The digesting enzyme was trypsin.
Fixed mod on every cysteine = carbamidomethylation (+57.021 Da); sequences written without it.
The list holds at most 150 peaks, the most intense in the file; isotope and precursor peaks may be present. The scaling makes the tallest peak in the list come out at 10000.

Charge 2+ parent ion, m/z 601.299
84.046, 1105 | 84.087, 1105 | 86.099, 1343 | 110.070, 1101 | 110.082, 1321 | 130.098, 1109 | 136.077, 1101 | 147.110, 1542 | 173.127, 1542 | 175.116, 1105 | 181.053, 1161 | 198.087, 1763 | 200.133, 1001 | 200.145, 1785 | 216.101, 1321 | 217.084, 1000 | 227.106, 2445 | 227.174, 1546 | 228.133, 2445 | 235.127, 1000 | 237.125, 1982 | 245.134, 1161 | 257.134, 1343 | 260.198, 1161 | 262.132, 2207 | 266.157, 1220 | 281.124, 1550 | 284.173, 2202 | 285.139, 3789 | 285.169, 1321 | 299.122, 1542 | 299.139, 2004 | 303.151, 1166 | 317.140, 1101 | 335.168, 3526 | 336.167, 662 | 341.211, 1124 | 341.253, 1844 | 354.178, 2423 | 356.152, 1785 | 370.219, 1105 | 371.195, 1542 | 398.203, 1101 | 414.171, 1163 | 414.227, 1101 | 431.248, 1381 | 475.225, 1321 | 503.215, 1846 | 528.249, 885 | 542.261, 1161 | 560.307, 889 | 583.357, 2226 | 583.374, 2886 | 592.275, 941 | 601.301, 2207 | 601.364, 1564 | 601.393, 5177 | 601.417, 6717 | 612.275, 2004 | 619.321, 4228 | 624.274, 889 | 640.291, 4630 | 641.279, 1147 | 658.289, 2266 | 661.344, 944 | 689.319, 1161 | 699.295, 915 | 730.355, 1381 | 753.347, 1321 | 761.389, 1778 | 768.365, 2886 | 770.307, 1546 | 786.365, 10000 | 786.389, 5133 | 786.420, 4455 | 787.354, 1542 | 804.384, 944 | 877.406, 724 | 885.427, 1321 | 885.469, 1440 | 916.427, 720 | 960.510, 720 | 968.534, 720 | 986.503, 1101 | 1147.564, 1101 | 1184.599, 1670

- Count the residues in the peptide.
  10 residues in total.

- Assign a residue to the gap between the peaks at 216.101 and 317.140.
  gap=101.039; residue=threonine (T); residue mass=101.048

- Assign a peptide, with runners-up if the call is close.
  QSTVPEEFHK
Match confidence: 99%
Runners-up: none in contention

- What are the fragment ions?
  E-H2O immonium 84.046 | H immonium 110.070 | y_1+ 147.110 | b_2-H2O+ 198.087 | b_2+ 216.101 | y_2+ 284.173 | b_3-H2O+ 299.139 | b_3+ 317.140 | y_5-H2O++ 336.167 | int PEE 356.152 | b_4-H2O+ 398.203 | y_3-NH3+ 414.227 | y_3+ 431.248 | int PEEF 503.215 | b_9++ 528.249 | y_4-H2O+ 542.261 | y_4+ 560.307 | precursor-H2O++ 592.275 | precursor++ 601.301 | b_6-H2O+ 624.274 | y_5+ 689.319 | b_7-H2O+ 753.347 | y_6-H2O+ 768.365 | y_6+ 786.389 | y_7+ 885.427 | y_8+ 986.503

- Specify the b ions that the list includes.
  b2, b3 and b9.

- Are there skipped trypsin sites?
  No site was missed.